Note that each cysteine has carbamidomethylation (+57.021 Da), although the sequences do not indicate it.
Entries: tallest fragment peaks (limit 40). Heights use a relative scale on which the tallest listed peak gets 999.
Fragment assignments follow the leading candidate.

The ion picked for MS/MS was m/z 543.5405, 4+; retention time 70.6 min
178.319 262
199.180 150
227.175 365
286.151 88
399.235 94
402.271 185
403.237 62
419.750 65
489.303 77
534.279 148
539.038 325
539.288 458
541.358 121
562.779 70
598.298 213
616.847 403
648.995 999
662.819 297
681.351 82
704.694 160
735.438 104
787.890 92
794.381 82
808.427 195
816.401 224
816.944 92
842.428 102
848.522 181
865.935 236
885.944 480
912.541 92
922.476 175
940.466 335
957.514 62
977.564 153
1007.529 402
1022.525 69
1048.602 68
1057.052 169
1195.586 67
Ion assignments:
y19^3: 649.00
z5: 541.36
z7 +HG: 735.44
z8 +L: 848.52
z9 +E: 977.56
z10 +A: 1048.60
z12^2 +SP: 616.85
z16^2: 842.43
z17^2 +S: 885.94
z20^3 +LSA: 681.35
b2 +LL: 227.18
c4: 402.27
c5 +S: 489.30
c9: 940.47
c11^2 +SP: 562.78
c12 +A: 1195.59
c12^2: 598.30
c13^2 +E: 662.82
c15^2 +LH: 787.89
c16^2 +G: 816.40
c17^2 +V: 865.94
c18^2 +L: 922.48
c20^2 +LG: 1007.53
a2: 199.18
precursor-H2O^4: 539.04
precursor-NH3^4: 539.29
Possible sequences:
#1 LLSASGHPCSPAELHGVLLGR 0.99
Elemental formula: C94H155N29O28S
Error: +0.5 ppm
Explained intensity: 80%
Bonds covered: 14 of 20
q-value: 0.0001
Measured neutral mass: 2170.133 Da

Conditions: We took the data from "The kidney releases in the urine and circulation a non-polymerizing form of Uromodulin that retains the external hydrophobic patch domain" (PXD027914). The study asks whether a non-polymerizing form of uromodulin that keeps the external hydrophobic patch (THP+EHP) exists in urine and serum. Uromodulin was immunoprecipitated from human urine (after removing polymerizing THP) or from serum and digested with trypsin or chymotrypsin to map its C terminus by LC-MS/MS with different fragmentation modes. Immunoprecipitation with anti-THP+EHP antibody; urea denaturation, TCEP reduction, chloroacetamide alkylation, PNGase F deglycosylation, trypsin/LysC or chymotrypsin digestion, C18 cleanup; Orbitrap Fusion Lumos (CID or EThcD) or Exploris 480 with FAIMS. Conditions of this sample: organism: Homo sapiens; method: Orbitrap Fusion Lumos, trypsin digest, EThcD. enzyme=trypsin. Dissociation method: EThcD.